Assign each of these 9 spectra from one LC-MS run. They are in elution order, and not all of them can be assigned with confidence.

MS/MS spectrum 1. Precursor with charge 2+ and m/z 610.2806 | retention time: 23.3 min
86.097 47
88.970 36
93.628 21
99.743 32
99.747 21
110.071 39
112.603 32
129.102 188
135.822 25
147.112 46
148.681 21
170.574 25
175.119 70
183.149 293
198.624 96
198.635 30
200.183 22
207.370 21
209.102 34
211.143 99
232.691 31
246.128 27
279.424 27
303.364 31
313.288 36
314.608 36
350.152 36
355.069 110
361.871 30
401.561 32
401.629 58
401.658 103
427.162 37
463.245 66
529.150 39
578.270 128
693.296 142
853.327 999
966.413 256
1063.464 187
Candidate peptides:
* GVPLC[Carbamidomethyl]DDC[Carbamidomethyl]KR, 99%
Elemental formula: C48H82N16O17S2 | Theoretical neutral mass: 1218.5485 Da
Assignments: 86.10 (imm L/I) | 129.10 (a2) | 175.12 (y1) | 183.15 (internal PL-CO) | 211.14 (internal PL) | 463.25 (y3) | 578.27 (y4) | 693.30 (y5) | 853.33 (y6) | 966.41 (y7) | 1063.46 (y8)

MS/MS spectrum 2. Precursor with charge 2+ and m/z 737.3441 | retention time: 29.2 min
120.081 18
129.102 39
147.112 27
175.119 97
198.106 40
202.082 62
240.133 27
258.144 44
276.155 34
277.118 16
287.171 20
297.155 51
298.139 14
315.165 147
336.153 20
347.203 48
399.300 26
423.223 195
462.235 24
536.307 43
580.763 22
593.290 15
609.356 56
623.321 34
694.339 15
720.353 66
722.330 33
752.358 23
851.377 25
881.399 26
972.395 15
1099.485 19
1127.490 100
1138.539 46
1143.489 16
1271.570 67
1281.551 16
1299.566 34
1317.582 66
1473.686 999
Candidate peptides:
* LAEKEEEFEATR with a sodium ion in place of a proton (+21.982 Da); the site is not settled, 90%
Assignments: 120.08 (imm F) | 175.12 (y1) | 336.15 (b3) | 347.20 (y3) | 593.29 (b5) | 623.32 (y5) | 694.34 (a6) | 722.33 (b6) | 752.36 (y6) | 851.38 (b7) | 881.40 (y7) | 1099.49 (a9) | 1127.49 (b9) | 1138.54 (y9) | 1271.57 (a11) | 1281.55 (b11-H2O) | 1299.57 (b11) | 1473.69 (p)

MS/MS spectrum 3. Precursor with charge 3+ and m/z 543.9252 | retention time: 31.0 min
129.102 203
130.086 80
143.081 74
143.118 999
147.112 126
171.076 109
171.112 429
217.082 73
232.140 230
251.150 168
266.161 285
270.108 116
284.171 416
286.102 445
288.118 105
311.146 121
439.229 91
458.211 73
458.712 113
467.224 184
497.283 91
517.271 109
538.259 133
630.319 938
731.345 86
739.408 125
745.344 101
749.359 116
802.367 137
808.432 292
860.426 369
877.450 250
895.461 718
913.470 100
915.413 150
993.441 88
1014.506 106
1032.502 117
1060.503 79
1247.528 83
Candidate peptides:
* VATDLHSS[Phospho]LENVHK, 95%
Elemental formula: C66H109N20O26P | Theoretical neutral mass: 1628.7560 Da
Assignments: 129.10 (y1-H2O) | 130.09 (y1-NH3) | 143.12 (a2) | 147.11 (y1) | 171.11 (b2) | 217.08 (internal TD) | 251.15 (internal LH) | 266.16 (y2-H2O) | 270.11 (internal ATD-H2O) | 284.17 (y2) | 288.12 (internal ATD) | 467.22 (internal TDLH) | 497.28 (y4) | 739.41 (y6) | 808.43 (y7-H3PO4) | 895.46 (y8-H3PO4) | 993.44 (y8) | 1247.53 (b11)

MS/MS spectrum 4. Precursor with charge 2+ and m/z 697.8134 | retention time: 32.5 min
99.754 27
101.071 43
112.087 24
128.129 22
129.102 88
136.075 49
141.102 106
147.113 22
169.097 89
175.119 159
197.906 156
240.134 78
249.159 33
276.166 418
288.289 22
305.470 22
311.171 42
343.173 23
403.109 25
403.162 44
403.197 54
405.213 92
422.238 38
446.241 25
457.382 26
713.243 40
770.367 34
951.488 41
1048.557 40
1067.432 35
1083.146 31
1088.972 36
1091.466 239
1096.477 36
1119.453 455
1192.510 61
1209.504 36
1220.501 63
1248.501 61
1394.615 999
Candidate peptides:
* APAAYETTYETR + a sodium ion in place of a proton (+21.982 Da) (site open), 90%
Assignments: 112.09 (imm R-NH3) | 136.08 (imm Y) | 141.10 (a2) | 169.10 (b2) | 175.12 (y1) | 240.13 (b3) | 276.17 (y2) | 311.17 (b4) | 403.20 (internal PAAY) | 405.21 (y3) | 770.37 (y6) | 1067.43 (y8-NH3) | 1091.47 (a10) | 1119.45 (b10) | 1192.51 (a11) | 1209.50 (y10-NH3) | 1220.50 (b11) | 1394.62 (p)

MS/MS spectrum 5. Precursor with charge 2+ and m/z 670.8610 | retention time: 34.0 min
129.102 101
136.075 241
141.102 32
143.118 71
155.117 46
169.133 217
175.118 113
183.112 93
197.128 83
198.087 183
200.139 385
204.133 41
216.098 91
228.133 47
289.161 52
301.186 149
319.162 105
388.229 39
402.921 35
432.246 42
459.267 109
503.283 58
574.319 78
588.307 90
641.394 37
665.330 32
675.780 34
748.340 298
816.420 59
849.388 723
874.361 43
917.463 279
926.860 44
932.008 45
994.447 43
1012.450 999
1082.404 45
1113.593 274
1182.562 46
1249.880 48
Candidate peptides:
* NIPVTNQAAID[Carbamidomethyl]K, 70%
Assignments: 129.10 (y1-H2O) | 200.14 (a2) | 228.13 (b2) | 319.16 (y2) | 432.25 (y3) | 503.28 (y4) | 574.32 (y5) | 816.42 (y7) | 917.46 (y8) | 1113.59 (y10)

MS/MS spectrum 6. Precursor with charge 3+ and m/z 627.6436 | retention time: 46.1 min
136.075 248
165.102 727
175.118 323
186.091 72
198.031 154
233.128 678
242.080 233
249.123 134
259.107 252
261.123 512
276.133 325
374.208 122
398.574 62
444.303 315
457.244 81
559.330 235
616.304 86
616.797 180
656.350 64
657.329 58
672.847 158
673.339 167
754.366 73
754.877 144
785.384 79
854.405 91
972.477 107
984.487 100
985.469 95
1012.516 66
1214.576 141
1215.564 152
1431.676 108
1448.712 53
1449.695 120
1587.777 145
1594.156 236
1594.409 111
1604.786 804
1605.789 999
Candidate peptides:
* FQPYLTEAQEN[Deamidated]DLRR, 85%
* FQPYLTEAQ[Deamidated]ENDLRR, 10%
The doubt is over which residue is modified.
Elemental formula: C82H125N23O28 | Theoretical neutral mass: 1879.9064 Da
Assignments (best match): 136.08 (imm Y) | 175.12 (y1) | 233.13 (internal PY-CO) | 259.11 (b2-NH3) | 261.12 (internal PY) | 276.13 (b2) | 374.21 (internal PYL) | 444.30 (y3) | 559.33 (y4) | 616.80 (y10++) | 656.35 (y5-H2O) | 657.33 (y5-NH3) | 673.34 (y11++) | 754.88 (y12++) | 785.38 (y6-H2O) | 984.49 (y8-H2O) | 985.47 (y8-NH3) | 1214.58 (y10-H2O) | 1215.56 (y10-NH3) | 1587.78 (y13-H2O) | 1605.79 (y13)

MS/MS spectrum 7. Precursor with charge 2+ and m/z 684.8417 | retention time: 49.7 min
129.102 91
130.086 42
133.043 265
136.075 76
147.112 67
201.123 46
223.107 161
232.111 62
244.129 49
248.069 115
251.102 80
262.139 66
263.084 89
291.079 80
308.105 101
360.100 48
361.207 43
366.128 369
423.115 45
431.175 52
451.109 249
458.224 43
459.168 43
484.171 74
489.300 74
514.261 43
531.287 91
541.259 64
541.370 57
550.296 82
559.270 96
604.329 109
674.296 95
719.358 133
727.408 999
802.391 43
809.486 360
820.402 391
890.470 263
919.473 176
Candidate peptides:
* SYDLYPVPTSAR, 85%
Elemental formula: C62H93N15O20 | Theoretical neutral mass: 1367.6721 Da
Assignments: 136.08 (imm Y) | 223.11 (a2) | 251.10 (b2) | 366.13 (b3) | 514.26 (y5-NH3) | 531.29 (y5) | 727.41 (y7) | 890.47 (y8)

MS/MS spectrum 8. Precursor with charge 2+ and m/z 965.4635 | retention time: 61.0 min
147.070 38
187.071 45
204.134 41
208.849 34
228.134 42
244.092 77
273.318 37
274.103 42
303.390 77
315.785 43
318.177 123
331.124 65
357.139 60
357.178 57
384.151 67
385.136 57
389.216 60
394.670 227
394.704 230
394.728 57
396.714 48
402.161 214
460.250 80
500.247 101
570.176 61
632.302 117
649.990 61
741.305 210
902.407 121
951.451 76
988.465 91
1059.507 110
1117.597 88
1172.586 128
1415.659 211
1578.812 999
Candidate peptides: unassigned

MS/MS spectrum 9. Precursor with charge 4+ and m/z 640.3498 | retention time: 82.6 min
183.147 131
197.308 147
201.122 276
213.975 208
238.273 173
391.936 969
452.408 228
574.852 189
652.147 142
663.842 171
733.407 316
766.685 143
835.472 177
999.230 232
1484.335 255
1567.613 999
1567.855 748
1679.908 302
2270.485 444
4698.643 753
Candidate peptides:
* LSTPASQQLSIIDSNGIVRESTIK via the M+1 peak, 40%
Assignments: 201.12 (b2) | 733.41 (y6)

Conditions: The biological source of the sample is Schistosoma mansoni. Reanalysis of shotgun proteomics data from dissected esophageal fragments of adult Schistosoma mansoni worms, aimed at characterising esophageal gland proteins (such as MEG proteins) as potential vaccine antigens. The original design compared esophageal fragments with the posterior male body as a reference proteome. Protease for the digest: trypsin. These spectra were measured on Q Exactive HF.